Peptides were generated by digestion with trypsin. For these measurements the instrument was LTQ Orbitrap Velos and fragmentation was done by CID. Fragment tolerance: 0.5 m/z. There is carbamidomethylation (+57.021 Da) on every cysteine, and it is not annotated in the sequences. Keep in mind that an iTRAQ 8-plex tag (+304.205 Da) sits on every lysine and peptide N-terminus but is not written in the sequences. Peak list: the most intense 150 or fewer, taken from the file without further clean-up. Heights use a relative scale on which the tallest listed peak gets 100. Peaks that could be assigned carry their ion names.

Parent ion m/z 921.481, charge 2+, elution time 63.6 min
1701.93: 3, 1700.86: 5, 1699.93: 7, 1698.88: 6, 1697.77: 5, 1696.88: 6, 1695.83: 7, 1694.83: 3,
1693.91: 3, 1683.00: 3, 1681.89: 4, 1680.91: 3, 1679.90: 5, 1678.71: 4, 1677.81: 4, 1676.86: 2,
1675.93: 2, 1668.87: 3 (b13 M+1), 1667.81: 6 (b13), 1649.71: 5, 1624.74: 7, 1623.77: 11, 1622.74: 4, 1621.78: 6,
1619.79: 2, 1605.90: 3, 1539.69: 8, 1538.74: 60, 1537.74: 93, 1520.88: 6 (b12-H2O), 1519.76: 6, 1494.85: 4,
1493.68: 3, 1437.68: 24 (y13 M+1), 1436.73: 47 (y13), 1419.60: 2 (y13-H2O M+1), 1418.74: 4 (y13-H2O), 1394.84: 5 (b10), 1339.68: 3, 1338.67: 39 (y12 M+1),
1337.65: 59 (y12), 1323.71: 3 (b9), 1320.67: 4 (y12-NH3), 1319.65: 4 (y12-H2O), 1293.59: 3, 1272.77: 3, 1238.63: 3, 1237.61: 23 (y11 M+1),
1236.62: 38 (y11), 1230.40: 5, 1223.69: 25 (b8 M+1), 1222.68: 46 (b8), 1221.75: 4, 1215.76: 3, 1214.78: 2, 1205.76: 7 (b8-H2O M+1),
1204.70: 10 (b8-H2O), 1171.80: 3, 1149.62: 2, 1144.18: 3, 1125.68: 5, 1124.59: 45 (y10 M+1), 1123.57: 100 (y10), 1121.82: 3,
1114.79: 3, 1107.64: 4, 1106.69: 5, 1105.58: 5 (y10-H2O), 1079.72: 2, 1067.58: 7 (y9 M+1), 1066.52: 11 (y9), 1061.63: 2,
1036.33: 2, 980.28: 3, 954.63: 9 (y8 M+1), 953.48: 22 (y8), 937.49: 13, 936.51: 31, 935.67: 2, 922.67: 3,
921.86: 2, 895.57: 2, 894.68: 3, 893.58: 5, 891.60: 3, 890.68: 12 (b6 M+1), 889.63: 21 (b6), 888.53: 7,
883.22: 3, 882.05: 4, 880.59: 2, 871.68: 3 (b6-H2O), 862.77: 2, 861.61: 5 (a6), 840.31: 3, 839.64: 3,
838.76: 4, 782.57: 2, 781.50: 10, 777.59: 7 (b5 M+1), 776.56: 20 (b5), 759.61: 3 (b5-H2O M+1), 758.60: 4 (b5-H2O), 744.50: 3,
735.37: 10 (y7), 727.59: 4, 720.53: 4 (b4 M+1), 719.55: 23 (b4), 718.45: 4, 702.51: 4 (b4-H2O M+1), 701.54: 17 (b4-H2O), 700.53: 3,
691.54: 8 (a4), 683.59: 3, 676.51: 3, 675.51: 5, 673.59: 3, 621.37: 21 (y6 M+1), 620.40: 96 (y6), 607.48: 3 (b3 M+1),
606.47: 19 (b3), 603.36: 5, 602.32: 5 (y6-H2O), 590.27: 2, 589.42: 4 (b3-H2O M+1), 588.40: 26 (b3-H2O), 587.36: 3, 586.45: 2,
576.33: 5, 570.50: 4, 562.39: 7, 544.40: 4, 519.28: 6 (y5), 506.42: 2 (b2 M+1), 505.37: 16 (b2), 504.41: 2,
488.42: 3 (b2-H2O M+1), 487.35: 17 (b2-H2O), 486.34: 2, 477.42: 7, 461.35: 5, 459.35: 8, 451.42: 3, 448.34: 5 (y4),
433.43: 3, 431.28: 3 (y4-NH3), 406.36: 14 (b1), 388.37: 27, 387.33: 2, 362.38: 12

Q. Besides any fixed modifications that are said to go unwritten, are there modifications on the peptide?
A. Yes, this peptide carries dioxidation on W7.

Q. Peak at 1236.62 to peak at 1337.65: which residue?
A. Observed 101.03, residue mass 101.05, matched to threonine (T).

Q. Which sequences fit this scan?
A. TVTLGIW(+31.99)DTAGSER
Match probability: 90%